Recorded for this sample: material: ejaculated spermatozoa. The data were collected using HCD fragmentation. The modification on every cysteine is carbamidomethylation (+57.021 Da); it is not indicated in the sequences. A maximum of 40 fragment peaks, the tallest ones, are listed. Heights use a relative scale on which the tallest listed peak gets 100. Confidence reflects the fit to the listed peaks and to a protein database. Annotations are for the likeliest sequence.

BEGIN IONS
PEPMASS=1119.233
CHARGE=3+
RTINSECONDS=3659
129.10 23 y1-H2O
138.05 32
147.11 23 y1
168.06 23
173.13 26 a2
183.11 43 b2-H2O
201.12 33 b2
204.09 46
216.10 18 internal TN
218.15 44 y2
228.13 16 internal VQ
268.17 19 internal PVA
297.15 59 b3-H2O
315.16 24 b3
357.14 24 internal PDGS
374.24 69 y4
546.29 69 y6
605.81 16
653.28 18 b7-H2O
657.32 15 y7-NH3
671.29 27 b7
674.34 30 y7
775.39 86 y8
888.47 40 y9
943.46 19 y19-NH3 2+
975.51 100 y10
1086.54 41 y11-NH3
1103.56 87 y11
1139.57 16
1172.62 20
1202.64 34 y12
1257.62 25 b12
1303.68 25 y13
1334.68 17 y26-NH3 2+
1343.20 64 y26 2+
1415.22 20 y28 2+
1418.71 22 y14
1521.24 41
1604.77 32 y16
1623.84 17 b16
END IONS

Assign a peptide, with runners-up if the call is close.
VTNPDGSPAYRVPVAVQGEDTVQSLTQGDGVAK, probability 0.99

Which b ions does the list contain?
b2, b3, b7, b12 and b16.

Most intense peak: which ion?
m/z 975.51 is identified as y10, representing the last 10 residues (SLTQGDGVAK), charge 1+.

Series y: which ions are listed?
y1, y2, y4, y6, y7, y8, y9, y10, y11, y12, y13, y14, y16, y26 and y28.

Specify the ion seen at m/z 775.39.
The identity of the m/z 775.39 peak is y8: the last 8 residues (TQGDGVAK), charge 1+.